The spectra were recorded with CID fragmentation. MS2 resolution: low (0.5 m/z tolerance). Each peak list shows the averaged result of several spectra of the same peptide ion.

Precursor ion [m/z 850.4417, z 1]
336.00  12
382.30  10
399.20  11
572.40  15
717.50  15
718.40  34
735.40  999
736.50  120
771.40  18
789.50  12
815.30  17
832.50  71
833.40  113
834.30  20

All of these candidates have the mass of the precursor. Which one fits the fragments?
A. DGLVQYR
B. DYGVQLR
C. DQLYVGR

Chosen: B (DYGVQLR). Per candidate, the matched b and y ions number 1 for A, 3 for B and 1 for C.

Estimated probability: 95%
Annotated peaks:
| m/z | ion |
|---|---|
| 735.40 | y6 |
| 718.40 | y6-NH3 |
| 832.50 | p-H2O |
| 833.40 | p-NH3 |
| 736.50 | y6+i |